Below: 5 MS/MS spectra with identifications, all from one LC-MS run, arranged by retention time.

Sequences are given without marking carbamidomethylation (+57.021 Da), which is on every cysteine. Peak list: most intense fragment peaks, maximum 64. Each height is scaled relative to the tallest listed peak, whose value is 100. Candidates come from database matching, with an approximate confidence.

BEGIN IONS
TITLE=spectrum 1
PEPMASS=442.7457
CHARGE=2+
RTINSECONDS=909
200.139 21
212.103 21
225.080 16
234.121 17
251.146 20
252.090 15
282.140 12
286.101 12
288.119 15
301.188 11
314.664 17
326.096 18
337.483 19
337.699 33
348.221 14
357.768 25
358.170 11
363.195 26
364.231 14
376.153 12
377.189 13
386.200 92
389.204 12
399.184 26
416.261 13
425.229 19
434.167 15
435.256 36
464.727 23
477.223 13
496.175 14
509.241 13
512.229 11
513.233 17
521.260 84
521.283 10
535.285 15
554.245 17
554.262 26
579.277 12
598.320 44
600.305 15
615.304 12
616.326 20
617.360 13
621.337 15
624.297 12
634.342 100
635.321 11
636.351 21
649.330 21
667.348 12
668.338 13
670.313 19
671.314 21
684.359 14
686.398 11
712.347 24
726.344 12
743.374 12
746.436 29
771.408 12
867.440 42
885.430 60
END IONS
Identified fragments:
mz,ion
634.342,y6
386.200,y7(2+)
521.260,y5
200.139,y2-H2O
649.330,b6-H2O
251.146,b2
616.326,y6-H2O
288.119,int(SEA)
364.231,b3
667.348,b6
771.408,y7
Likeliest peptide: LHLSSEAK
Reliability: 95%
Modifications: none
Backbone bonds with an ion: 4 of 7
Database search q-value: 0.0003
Neutral mass: 883.477 Da

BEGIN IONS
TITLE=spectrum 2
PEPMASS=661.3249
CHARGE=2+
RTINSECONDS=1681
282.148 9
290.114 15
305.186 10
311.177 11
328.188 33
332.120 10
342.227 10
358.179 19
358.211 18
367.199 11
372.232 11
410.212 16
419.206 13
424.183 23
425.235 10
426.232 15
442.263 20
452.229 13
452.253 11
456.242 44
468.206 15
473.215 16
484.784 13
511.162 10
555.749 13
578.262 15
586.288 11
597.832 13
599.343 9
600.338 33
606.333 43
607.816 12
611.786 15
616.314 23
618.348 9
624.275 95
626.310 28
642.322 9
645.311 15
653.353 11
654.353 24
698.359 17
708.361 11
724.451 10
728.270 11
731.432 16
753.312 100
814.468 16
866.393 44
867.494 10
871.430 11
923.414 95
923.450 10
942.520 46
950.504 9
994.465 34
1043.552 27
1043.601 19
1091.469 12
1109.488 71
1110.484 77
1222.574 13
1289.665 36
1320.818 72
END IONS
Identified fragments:
mz,ion
753.312,y6
923.414,y8
624.275,y5
1110.484,y10 13C
1109.488,y10
866.393,y7
456.242,b5
994.465,y9
328.188,b3
698.359,b7
611.786,y11(2+)
1222.574,y11
452.229,y3
1091.469,y10-H2O
Likeliest peptide: VLDAGLEGDNYR
Reliability: 99%
Modifications: none
Backbone bonds with an ion: 8 of 11
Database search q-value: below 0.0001
Neutral mass: 1320.635 Da

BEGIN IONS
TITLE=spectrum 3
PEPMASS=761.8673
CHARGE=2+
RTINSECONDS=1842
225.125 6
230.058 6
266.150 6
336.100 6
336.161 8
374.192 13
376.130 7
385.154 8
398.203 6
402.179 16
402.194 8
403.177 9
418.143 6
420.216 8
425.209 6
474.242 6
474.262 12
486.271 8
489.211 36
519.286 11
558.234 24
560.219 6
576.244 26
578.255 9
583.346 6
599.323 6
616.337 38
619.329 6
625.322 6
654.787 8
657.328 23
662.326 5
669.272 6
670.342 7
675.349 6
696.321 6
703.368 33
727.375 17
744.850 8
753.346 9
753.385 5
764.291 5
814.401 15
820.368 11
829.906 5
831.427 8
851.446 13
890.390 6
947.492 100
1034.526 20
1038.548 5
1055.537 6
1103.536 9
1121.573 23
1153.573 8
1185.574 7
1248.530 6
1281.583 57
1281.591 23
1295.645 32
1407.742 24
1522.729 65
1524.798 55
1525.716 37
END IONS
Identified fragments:
mz,ion
947.492,y9
1522.729,p
616.337,y6
489.211,b4
703.368,y7
576.244,b5
558.234,b5-H2O
1281.591,y12
1121.573,y11
1034.526,y10
402.179,b3
374.192,a3
519.286,y5
820.368,b7
753.346,p-NH3(2+)
1103.536,b10
385.154,b3-NH3
420.216,y4
376.130,int(QCS)
474.242,y9(2+)
599.323,y6-NH3
696.321,y13-H2O(2+)
225.125,b2-NH3
Likeliest peptide: LQCSSPFSPVTGSR
Reliability: 99%
Modifications: only the fixed ones
Backbone bonds with an ion: 8 of 13
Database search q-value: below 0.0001
Neutral mass: 1521.720 Da

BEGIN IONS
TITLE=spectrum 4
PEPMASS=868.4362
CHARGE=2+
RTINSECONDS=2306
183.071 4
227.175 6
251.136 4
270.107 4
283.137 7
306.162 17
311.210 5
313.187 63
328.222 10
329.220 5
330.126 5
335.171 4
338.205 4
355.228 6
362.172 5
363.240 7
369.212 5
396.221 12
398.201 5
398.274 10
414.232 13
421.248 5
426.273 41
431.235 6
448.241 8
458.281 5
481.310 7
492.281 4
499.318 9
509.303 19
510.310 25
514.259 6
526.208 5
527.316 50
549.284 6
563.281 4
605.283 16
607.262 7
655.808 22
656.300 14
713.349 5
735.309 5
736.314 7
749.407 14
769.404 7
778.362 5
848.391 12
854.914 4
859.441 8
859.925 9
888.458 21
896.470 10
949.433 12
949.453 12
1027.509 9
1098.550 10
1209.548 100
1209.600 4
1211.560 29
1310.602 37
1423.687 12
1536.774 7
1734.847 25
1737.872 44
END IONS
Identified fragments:
mz,ion
1209.548,y10
313.187,b3
527.316,b5
426.273,b4
1310.602,y11
655.808,y11(2+)
509.303,b5-H2O
306.162,y2
605.283,y10(2+)
949.433,y8
848.391,y7
1423.687,y12
328.222,int(LIT)
398.274,a4
859.925,p-NH3(2+)
859.441,p-H2O(2+)
1536.774,y13
227.175,int(LI)
735.309,y6
362.172,int(TPY)
Likeliest peptide: AQLITPYTLEANDMR
Reliability: 99%
Modifications: none
Backbone bonds with an ion: 8 of 14
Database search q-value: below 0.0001
Neutral mass: 1734.858 Da

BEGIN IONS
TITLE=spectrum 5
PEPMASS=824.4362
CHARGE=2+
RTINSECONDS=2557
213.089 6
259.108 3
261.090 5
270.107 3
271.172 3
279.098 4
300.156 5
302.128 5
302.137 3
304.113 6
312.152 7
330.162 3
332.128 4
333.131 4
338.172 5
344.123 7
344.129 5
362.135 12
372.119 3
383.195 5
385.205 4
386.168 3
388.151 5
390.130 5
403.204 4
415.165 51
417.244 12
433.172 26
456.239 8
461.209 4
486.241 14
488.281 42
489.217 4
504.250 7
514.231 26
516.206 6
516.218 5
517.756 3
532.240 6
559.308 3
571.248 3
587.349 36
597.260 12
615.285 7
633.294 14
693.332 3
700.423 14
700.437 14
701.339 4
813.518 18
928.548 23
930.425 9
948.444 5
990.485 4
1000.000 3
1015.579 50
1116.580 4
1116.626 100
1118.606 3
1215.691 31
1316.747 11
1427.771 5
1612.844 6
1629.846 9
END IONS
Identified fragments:
mz,ion
1116.626,y10
415.165,b4-H2O
1015.579,y9
488.281,y4
587.349,y5
1215.691,y11
433.172,b4
514.231,b5-H2O
928.548,y8
813.518,y7
633.294,b6
700.437,y6
417.244,y3
1316.747,y12
930.425,b9-H2O
615.285,b6-H2O
504.250,a5
532.240,b5
304.113,int(TSD)
261.090,int(ME)
948.444,b9
300.156,int(VAE)
1427.771,y13-H2O
461.209,int(METV)
332.128,b3
271.172,y2-NH3
Likeliest peptide: AMETVTSDLLVAELR
Reliability: 99%
Modifications: none
Backbone bonds with an ion: 10 of 14
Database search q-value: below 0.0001
Neutral mass: 1646.858 Da

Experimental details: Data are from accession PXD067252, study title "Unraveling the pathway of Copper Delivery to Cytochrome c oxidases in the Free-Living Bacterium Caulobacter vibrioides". The sample was taken from Caulobacter vibrioides NA1000. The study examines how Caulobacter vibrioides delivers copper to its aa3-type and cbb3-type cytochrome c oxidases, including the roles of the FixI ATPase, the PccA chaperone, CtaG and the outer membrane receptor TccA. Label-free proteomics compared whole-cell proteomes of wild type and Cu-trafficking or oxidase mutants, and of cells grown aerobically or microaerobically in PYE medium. Recorded for this sample: strain: NA1000; material: whole cells. The protease here was trypsin. The spectra were recorded on timsTOF Pro.